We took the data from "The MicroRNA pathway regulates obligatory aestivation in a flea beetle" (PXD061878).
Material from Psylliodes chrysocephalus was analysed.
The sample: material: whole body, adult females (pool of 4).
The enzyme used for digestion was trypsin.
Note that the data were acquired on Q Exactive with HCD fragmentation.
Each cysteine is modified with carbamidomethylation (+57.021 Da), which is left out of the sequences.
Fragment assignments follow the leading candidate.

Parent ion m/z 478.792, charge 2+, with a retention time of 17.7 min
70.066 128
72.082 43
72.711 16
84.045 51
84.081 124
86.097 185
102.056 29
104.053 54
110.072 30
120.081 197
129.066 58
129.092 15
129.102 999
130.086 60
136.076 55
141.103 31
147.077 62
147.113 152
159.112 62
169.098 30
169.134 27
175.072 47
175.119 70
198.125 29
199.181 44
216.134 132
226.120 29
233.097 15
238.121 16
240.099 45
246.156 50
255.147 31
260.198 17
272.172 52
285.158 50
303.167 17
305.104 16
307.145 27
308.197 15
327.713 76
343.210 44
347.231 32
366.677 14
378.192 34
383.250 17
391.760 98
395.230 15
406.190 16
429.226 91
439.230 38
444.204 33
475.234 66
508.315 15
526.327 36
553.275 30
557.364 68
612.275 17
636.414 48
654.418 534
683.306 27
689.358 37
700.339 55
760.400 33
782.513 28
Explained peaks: y1 147.113 | y2 260.198 | y3 347.231 | y5 557.364 | y6 654.418 | y6++ 327.713 | y7 782.513 | y7++ 391.760 | b2 175.072 | b3 303.167 | y1-H2O 129.102 | y1-NH3 130.086 | y6-H2O 636.414 | y7-NH3++ 383.250 | b3-H2O 285.158 | a2 147.077 | int(PPL) 308.197 | int(PPLS) 395.230 | int(PPLSL) 508.315 | imm. P 70.066 | imm. K-NH3 84.081 | imm. L/I 86.097
Matches: {"SSKPPLSLK": "almost certain"}
Molecular formula: C43H77N11O13 | Calculated mass: 955.5702 Da | Share of listed intensity explained: 60% | Protein: Acyl carrier protein (PSYICH_LOCUS10494, A0A9P0D144) | Protein positions: 65-73 | Organism: Psylliodes chrysocephalus | Neutral mass: 955.569 Da | Peptide ends: one end was not made by the enzyme